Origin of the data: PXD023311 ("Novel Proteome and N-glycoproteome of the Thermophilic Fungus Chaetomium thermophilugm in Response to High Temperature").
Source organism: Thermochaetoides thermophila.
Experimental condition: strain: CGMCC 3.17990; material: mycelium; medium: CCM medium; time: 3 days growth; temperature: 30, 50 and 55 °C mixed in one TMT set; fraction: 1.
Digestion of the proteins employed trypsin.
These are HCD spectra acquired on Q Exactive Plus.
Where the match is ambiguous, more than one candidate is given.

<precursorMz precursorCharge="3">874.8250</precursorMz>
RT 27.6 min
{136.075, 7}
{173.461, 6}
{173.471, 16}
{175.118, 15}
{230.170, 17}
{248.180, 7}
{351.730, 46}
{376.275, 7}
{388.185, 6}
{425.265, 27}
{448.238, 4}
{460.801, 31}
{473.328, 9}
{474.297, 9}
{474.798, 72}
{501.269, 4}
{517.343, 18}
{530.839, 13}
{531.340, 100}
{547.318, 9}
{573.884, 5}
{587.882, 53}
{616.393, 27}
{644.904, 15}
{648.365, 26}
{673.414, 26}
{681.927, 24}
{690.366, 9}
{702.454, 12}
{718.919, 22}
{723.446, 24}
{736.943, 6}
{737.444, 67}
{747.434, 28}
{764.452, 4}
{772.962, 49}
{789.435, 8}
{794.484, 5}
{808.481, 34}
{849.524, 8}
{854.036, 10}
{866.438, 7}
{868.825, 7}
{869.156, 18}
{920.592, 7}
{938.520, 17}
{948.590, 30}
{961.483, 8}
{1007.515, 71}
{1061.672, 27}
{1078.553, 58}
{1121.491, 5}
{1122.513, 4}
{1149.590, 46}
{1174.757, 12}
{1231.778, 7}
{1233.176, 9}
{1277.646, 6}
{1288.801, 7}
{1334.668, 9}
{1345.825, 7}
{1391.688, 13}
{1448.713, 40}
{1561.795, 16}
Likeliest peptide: (+229.16)-K(+229.16)DFVILGGGQAAMEVTTTAVR - near certain, 99%
Modifications: a TMT 6/10/11-plex tag on the N-terminus and a TMT 6/10/11-plex tag on K1 | Formula: C110[13C]8H198N28[15N]2O34S | Calculated mass: 2621.4617 Da | Error: -3.2 ppm | Explained intensity: 78% | Cleavages seen: 15 of 20 | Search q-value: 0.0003 | From protein: Eukaryotic translation initiation factor 3 subunit I (TIF34, G0S9H3) | Position in protein: 244-264 | Taxon: Chaetomium thermophilum | Order taken from the database: K1-D2, M13-E14, T17-V20
Fragment annotation: y1 (175.118), intact tag (230.170), b2²⁺ (351.730), b3²⁺ (425.265), b4²⁺ (474.798), b5²⁺ (531.340), y5 (547.318), b6²⁺ (587.882), b7²⁺ (616.393), b8²⁺ (644.904), y6 (648.365), b9²⁺ (673.414), b2 (702.454), b10²⁺ (737.444), y7 (747.434), b11-NH3²⁺ (764.452), b11²⁺ (772.962), b12²⁺ (808.481), b3 (849.524), parent-H2O³⁺ (868.825), parent-NH3³⁺ (869.156), a4 (920.592), b14²⁺ (938.520), b4 (948.590), y9 (1007.515), b5 (1061.672), y10 (1078.553), y11 (1149.590), b6 (1174.757), b7 (1231.778), y12 (1277.646), b8 (1288.801), y13 (1334.668), b9 (1345.825), y14 (1391.688), y15 (1448.713), y16 (1561.795)